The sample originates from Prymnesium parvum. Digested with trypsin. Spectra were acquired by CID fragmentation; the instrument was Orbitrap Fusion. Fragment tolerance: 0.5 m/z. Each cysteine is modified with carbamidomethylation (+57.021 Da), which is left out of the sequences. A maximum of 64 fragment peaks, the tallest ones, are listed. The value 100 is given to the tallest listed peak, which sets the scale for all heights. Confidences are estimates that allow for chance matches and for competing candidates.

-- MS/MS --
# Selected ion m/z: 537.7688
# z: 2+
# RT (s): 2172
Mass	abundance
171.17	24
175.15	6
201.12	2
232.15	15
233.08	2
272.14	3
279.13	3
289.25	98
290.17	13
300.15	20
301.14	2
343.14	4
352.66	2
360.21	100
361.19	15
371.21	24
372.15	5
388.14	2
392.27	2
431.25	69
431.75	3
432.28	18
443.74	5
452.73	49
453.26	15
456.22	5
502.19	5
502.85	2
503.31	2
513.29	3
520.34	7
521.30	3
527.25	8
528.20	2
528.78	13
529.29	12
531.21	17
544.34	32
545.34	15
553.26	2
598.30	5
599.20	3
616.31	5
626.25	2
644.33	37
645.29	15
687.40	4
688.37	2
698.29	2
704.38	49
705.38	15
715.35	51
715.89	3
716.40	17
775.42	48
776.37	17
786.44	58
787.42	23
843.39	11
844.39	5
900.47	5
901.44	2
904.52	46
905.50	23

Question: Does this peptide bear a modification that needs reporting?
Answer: No, there is none to report.

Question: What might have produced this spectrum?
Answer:
#1 AVEACLAAGGR [0.99]

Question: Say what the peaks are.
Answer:
mz,ion
171.17,b2
175.15,y1
232.15,y2
289.25,y3
300.15,b3
360.21,y4
361.19,y4 M+1
371.21,b4
372.15,b4 M+1
431.25,y5
452.73,y9 2+
513.29,b5-H2O
527.25,y6-NH3
528.20,y6-NH3 M+1
528.78,precursor-H2O 2+
531.21,b5
544.34,y6
545.34,y6 M+1
616.31,a6
626.25,b6-H2O
644.33,b6
645.29,b6 M+1
704.38,y7
705.38,y7 M+1
715.35,b7
775.42,y8
776.37,y8 M+1
786.44,b8
787.42,b8 M+1
843.39,b9
844.39,b9 M+1
900.47,b10
901.44,b10 M+1
904.52,y9
905.50,y9 M+1

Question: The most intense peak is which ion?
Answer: m/z 360.21 represents y4, namely the last 4 residues (AGGR), charge 1+.

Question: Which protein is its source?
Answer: Uncharacterized protein (AB1Y20_001293, A0AB34KC49), residues 130 to 140.

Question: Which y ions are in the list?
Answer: y1, y2, y3, y4, y5, y6, y7, y8 and y9.